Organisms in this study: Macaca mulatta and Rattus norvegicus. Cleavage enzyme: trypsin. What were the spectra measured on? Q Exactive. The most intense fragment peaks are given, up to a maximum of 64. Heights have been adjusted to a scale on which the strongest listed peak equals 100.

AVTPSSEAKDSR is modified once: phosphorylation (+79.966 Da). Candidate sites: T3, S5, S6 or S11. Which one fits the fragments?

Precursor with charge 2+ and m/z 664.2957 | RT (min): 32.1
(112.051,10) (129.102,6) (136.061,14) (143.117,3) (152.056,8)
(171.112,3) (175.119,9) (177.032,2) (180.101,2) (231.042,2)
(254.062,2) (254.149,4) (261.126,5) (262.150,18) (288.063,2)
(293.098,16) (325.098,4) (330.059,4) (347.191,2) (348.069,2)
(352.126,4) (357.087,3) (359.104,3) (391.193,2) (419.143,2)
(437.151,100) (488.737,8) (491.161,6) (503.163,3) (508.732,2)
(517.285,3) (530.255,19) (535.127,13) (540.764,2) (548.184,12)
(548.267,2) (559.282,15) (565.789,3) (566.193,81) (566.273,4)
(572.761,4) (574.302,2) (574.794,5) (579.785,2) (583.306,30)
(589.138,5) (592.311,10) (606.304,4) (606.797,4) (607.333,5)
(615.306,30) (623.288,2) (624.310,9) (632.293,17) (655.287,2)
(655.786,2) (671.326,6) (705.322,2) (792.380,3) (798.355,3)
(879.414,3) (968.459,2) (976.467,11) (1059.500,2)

It is on T3, making the peptide AVT[Phospho]PSSEAKDSR. Take b3 at 352.126, y9^2+ at 488.737 and y9 at 976.467: this evidence fits T3 and not S5. Fits T3, not S6: b3 at 352.126, y9^2+ at 488.737 and y9 at 976.467. A fit to y2 at 262.150, y9^2+ at 488.737 and y9 at 976.467 is obtained with T3 and not with S11.

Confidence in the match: very strong, 99%
Fragment matches: y1 at 175.119; y2 at 262.150; y7 at 792.380; y8 at 879.414; y9 at 976.467; y9^2+ at 488.737; b2 at 171.112; b3 at 352.126; y5-NH3 at 559.282; y10-H3PO4 at 1059.500; y10-H3PO4^2+ at 530.255; y11-H3PO4^2+ at 579.785; b3-H3PO4 at 254.149; b10-H3PO4 at 968.459; a2 at 143.117; precursor-H3PO4^2+ at 615.306; precursor-H2O^2+ at 655.287; precursor-NH3^2+ at 655.786